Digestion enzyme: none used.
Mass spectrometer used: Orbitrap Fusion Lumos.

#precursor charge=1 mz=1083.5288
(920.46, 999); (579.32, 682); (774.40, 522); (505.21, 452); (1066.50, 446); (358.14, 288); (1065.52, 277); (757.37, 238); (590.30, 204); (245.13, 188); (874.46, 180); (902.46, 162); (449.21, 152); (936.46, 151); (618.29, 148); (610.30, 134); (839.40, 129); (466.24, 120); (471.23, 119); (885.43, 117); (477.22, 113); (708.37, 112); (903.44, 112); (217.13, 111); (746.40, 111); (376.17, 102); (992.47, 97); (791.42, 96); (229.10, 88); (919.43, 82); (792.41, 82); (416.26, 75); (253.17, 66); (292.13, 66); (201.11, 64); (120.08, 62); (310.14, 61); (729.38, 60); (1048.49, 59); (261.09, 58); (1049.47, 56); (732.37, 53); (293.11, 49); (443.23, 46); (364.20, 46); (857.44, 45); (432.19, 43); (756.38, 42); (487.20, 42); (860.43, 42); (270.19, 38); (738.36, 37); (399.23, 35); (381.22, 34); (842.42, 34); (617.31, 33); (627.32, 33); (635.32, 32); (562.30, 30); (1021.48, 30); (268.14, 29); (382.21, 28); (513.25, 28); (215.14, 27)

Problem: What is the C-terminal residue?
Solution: That is tyrosine (Y).

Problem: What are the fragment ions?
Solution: 120.08 is imm F | 201.11 is PM-CO internal | 217.13 is a2 | 229.10 is PM internal | 245.13 is b2 | 261.09 is ME internal | 270.19 is IR internal | 292.13 is y2-H2O | 310.14 is y2 | 358.14 is PME internal | 376.17 is b3 | 381.22 is EIR-H2O internal | 399.23 is EIR internal | 466.24 is y3 | 471.23 is PMEI internal | 477.22 is a4 | 487.20 is b4-H2O | 505.21 is b4 | 562.30 is y4-NH3 | 579.32 is y4 | 590.30 is a5 | 618.29 is b5 | 627.32 is PMEIR internal | 708.37 is y5 | 746.40 is a6 | 756.38 is b6-H2O | 757.37 is b6-NH3 | 774.40 is b6 | 839.40 is y6 | 874.46 is a7 | 885.43 is b7-NH3 | 902.46 is b7 | 919.43 is y7-NH3 | 936.46 is y7 | 1065.52 is parent-H2O | 1066.50 is parent-NH3

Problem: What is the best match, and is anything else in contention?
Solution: FPMEIRQY
Probability: 99%

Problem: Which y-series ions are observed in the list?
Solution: y2, y3, y4, y5, y6 and y7.